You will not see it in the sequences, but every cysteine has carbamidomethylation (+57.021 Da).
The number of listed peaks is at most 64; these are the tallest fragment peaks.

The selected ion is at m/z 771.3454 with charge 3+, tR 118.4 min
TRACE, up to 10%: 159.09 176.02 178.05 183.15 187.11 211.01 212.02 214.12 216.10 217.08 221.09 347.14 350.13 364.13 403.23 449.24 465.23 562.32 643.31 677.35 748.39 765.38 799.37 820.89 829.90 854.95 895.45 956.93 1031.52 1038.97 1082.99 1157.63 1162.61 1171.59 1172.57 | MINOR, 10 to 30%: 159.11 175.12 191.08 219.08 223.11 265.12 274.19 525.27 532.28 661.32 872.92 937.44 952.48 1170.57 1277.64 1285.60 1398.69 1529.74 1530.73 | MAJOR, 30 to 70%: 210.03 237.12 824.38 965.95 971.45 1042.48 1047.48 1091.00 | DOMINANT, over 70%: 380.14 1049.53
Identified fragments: 175.12 is y1; 191.08 is a2; 216.10 is int SQ; 217.08 is int ES; 219.08 is b2; 221.09 is int YG; 274.19 is y2; 347.14 is int SQM; 350.13 is int YGE; 364.13 is b3-H2O; 403.23 is y3; 532.28 is y4; 643.31 is y10²⁺; 661.32 is y5; 820.89 is y13-NH3²⁺; 824.38 is y6; 872.92 is y14²⁺; 937.44 is y15²⁺; 956.93 is y16-H2O²⁺; 965.95 is y16²⁺; 971.45 is y7; 1038.97 is y17-NH3²⁺; 1042.48 is y8; 1047.48 is y17²⁺; 1091.00 is y18²⁺; 1170.57 is y9; 1285.60 is y10; 1398.69 is y11; 1529.74 is y12; 1530.73 is y12 13C
Best match: MSYGESQMLDKAFYEEEVR
Conf.: confident, 99%
Other possibilities: none
Modified residues: none
Elemental formula: C100H150N24O35S2
Monoisotopic mass: 2311.0137 Da
Share of listed intensity explained: 53%
Bonds covered: 17 of 18
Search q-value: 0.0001
Looks chimeric with: TYDLPGFADINTSK (2+), giving 265.12 is b2; 380.14 is b3; 449.24 is y4; 562.32 is y5; 677.35 is y6; 748.39 is y7; 895.45 is y8; 952.48 is y9; 1049.53 is y10; 1162.61 is y11; 1277.64 is y12

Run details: This one is from Arabidopsis thaliana. The sample: strain: Col-0; material: flower buds. The proteins were cleaved with trypsin. Acquisition instrument: Q Exactive.